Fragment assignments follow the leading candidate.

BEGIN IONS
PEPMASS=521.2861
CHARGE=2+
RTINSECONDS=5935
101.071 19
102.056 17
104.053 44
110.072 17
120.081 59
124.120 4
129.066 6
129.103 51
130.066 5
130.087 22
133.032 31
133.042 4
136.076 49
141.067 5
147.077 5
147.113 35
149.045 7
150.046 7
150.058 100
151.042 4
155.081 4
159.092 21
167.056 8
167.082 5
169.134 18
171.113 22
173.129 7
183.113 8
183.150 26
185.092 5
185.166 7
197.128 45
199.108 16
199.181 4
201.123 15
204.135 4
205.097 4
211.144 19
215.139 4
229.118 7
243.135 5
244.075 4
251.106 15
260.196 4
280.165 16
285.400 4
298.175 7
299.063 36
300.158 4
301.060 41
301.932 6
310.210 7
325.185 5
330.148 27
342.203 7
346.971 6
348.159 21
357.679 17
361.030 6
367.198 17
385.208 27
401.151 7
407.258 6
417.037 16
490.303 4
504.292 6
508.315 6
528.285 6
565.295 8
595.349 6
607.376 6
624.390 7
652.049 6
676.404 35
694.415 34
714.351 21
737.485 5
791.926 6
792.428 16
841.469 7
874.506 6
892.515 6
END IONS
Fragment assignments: 150.058 (y_1), 251.106 (y_2), 348.159 (y_3), 197.128 (b_2), 310.210 (b_3), 607.376 (b_6), 694.415 (b_7), 892.515 (b_9), 330.148 (y_3-H2O), 714.351 (y_7-H2O), 676.404 (b_7-H2O), 874.506 (b_9-H2O), 169.134 (a_2), 280.165 (internal-LPS-H2O), 298.175 (internal-LPS), 385.208 (internal-PSLS), 508.315 (internal-PLPSL), 595.349 (internal-PLPSLS), 104.053 (Imm-M)
Likeliest peptide: VPLPSLSPTM - 0.99
Molecular formula: C47H80N10O14S | Explained intensity: 36% | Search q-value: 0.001 | From protein: Dihydrolipoyllysine-residue acetyltransferase component of pyruvate dehydrogenase complex, mitochondrial (Dlat, Q8BMF4) | Position in protein: 93-102 | Observed mass: 1040.558 Da

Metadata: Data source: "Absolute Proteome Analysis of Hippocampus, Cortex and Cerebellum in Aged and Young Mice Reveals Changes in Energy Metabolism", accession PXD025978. organism=Mus musculus. The protein sample was treated with trypsin for digestion. Instrument and fragmentation method: Q Exactive HF, HCD.